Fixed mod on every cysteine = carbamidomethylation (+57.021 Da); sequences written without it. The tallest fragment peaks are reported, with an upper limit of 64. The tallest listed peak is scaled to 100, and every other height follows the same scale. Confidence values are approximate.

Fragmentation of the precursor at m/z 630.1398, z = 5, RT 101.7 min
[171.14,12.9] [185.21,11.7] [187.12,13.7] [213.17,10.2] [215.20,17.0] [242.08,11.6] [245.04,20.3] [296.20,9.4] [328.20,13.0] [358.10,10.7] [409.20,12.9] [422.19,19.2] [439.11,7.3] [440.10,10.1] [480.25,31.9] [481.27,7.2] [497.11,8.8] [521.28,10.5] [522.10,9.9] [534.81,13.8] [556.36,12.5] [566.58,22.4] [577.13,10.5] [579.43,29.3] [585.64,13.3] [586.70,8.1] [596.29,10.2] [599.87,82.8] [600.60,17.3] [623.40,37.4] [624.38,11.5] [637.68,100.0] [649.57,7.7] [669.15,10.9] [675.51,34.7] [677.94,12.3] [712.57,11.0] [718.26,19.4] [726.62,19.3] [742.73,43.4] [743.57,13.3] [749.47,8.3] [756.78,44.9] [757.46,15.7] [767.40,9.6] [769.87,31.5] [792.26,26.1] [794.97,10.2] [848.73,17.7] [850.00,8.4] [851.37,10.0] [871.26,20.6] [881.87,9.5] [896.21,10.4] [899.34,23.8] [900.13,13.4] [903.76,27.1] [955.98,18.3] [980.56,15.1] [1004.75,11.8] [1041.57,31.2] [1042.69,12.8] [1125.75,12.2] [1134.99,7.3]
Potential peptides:
* SGPPTPDDLDELLTLVWKKPAFFVAHPR (prob. 0.99)
Modifications: none | Precursor mass error: +0.8 ppm | Explained intensity: 53% | Backbone bonds with an ion: 16 of 27 | Neutral mass: 3145.663 Da | Stretches of unproven order: S1-P3, P4-T5, P6-D8, D10-E11, P20-F23, H26-R28
Fragment ions: 242.08 [b3], 409.20 [y3], 422.19 [b5-H2O], 440.10 [b5], 480.25 [y4], 481.27 [y4 M+1], 521.28 [y9++], 579.43 [y5], 585.64 [y10++], 599.87 [y15+++], 637.68 [y16+++], 649.57 [y11++], 675.51 [y17+++], 726.62 [b14++ or y6], 742.73 [y12++], 756.78 [y19+++], 767.40 [b8], 792.26 [y13++], 848.73 [y14++], 899.34 [y15++], 955.98 [y16++], 980.56 [b18-H2O++], 1041.57 [y9], 1042.69 [y9 M+1]

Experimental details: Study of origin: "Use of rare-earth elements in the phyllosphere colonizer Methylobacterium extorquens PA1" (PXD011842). Derived from Methylorubrum extorquens PA1. Conditions of this sample: strain: PA1; material: bacterial cells. Proteins were cut into peptides with trypsin. Spectra were acquired by HCD fragmentation; the instrument was Orbitrap Fusion. Low-resolution MS/MS; allow 0.5 m/z on fragment masses.